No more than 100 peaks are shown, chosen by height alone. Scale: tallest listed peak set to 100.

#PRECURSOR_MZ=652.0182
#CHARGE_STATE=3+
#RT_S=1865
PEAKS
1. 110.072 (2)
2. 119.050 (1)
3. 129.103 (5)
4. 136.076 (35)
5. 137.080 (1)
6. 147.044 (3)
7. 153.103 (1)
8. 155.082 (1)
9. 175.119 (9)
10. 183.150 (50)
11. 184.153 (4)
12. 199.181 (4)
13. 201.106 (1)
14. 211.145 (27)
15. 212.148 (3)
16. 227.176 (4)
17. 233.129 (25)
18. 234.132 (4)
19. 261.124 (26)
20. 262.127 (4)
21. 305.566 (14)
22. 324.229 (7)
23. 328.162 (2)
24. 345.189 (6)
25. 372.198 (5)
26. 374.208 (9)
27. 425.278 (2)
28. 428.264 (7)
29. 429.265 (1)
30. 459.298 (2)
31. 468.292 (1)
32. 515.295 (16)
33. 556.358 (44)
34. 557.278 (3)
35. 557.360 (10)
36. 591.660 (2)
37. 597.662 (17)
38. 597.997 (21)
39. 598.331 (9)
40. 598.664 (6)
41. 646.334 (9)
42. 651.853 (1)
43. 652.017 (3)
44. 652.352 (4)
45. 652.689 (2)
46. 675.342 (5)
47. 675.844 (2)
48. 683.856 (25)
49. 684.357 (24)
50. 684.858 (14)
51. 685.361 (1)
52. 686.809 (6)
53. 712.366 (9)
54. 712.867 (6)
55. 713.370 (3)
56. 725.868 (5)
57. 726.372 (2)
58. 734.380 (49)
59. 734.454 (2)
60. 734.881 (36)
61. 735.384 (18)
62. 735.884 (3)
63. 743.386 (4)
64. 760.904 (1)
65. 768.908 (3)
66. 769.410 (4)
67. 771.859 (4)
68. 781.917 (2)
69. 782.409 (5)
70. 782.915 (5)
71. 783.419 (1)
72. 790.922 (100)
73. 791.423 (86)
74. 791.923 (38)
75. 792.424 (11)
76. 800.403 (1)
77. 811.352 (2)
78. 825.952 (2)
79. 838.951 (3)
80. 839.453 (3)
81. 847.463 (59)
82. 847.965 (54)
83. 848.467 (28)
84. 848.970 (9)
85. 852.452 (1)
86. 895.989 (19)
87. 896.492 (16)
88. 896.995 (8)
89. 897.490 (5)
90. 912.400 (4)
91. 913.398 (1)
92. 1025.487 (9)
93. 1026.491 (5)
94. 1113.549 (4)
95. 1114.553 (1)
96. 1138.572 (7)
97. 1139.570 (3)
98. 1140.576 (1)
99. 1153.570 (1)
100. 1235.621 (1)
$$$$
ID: YPIITPRPAC[+57.0215]GGDKPGVR, confident
Mass error: +3.7 ppm
Explained intensity: 87%
Cleavages seen: 9 of 17
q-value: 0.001
Protein match: Aggrecan core protein (Acan, Q61282)
Order taken from the database: P6-R7, P8-D13, P15-V17
Ion assignments:
136.076 → Imm-Y
137.080 → Imm-Y isotope
155.082 → internal PG
175.119 → y1
183.150 → internal PI-CO
184.153 → internal PI-CO isotope
199.181 → internal II-CO
211.145 → internal PI
212.148 → internal PI isotope
227.176 → internal II
233.129 → a2
234.132 → a2 isotope
261.124 → b2
262.127 → b2 isotope
324.229 → internal PII
374.208 → b3
425.278 → internal PIIT
428.264 → y4
429.265 → y4 isotope
468.292 → internal ITPR
556.358 → y5
557.278 → y11^2
557.360 → y5 isotope
597.662 → y17^3
597.997 → y17^3 isotope
598.331 → y17^3 2nd isotope
598.664 → y17^3 3rd isotope
652.017 → precursor^3
652.352 → precursor^3 isotope
652.689 → precursor^3 2nd isotope
675.342 → y13-NH3^2
675.844 → y13-NH3^2 isotope
683.856 → y13^2
684.357 → y13^2 isotope
684.858 → y13^2 2nd isotope
685.361 → y13^2 3rd isotope
725.868 → y14-NH3^2
726.372 → y14-NH3^2 isotope
734.380 → y14^2
734.881 → y14^2 isotope
735.384 → y14^2 2nd isotope
735.884 → y14^2 3rd isotope
781.917 → y15-H2O^2
782.409 → y15-NH3^2
782.915 → y15-NH3^2 isotope
783.419 → y15-NH3^2 2nd isotope
790.922 → y15^2
791.423 → y15^2 isotope
791.923 → y15^2 2nd isotope
792.424 → y15^2 3rd isotope
838.951 → y16-NH3^2
839.453 → y16-NH3^2 isotope
847.463 → y16^2
847.965 → y16^2 isotope
848.467 → y16^2 2nd isotope
848.970 → y16^2 3rd isotope
895.989 → y17^2
896.492 → y17^2 isotope
896.995 → y17^2 2nd isotope
897.490 → y17^2 3rd isotope
1113.549 → y11
1114.553 → y11 isotope

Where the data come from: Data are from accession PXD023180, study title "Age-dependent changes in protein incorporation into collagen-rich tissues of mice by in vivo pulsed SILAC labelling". The sample material stems from Mus musculus. Experimental condition: treatment: pulsed SILAC heavy lysine diet. Proteolysis: trypsin. Note that fragmentation was by HCD.